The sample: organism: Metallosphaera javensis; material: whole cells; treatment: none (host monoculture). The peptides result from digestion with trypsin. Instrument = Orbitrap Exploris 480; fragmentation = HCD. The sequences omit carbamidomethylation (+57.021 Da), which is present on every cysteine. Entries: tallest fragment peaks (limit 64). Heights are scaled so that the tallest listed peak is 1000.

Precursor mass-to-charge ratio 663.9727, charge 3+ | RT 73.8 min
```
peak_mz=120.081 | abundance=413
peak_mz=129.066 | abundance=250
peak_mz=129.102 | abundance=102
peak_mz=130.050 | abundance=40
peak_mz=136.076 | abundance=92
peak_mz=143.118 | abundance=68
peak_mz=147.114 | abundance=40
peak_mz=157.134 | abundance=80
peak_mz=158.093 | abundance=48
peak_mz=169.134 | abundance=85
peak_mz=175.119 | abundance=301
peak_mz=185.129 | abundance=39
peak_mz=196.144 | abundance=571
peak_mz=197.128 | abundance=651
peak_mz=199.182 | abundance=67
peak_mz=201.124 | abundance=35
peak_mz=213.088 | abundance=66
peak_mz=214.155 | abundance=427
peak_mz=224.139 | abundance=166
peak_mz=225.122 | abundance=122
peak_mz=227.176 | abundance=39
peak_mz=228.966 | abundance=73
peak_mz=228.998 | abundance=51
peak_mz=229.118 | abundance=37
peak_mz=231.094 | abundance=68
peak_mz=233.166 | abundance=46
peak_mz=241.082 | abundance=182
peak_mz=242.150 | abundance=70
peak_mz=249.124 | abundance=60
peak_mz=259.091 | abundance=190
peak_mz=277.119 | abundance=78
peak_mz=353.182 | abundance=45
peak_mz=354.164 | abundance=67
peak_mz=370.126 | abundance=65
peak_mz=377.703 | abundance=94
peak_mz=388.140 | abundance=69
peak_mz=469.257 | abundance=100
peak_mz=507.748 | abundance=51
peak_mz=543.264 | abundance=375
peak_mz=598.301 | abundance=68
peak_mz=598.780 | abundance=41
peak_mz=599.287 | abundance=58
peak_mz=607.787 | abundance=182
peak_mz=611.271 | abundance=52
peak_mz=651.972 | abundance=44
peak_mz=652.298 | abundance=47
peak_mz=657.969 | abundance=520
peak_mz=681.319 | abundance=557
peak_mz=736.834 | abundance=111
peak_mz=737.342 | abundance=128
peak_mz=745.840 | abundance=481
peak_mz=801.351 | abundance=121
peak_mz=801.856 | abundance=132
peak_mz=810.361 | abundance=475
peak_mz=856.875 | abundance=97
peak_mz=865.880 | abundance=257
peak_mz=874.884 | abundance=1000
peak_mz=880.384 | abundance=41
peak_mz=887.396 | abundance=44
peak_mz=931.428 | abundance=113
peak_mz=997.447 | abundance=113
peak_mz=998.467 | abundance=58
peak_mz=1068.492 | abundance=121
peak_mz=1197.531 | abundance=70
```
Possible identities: {"QIEEEFEAMEREFFR": 0.99}
Modified residues: none | Chemical formula: C88H128N22O29S | Calculated mass: 1988.8938 Da | Precursor error: +1.2 ppm | Intensity explained: 71% | Bonds covered: 12 of 14 | Measured neutral mass: 1988.896 Da | Order taken from the database: M9-E10
Explained peaks: {"F immonium": 120.081, "y(1)-17": 158.093, "y(1)": 175.119, "a(2)": 214.155, "b(2)-18": 224.139, "b(2)-17": 225.122, "EE-18 internal": 241.082, "b(2)": 242.150, "EF-28 internal": 249.124, "EE internal": 259.091, "EF internal": 277.119, "b(3)-18": 353.182, "b(3)-17": 354.164, "y(5)^2+": 377.703, "y(3)": 469.257, "y(7)^2+": 507.748, "y(8)^2+": 543.264, "y(4)": 598.301, "y(9)-18^2+": 598.780, "y(9)-18^2+ isotope": 599.287, "y(9)^2+": 607.787, "b(5)-18": 611.271, "precursor-18^3+": 657.969, "y(10)^2+": 681.319, "y(11)-18^2+": 736.834, "y(11)-18^2+ isotope": 737.342, "y(11)^2+": 745.840, "y(12)-18^2+": 801.351, "y(12)-17^2+": 801.856, "y(12)^2+": 810.361, "y(13)-18^2+": 865.880, "y(13)^2+": 874.884, "y(14)^2+": 931.428, "y(7)-17": 997.447, "y(8)-17": 1068.492, "y(9)-17": 1197.531}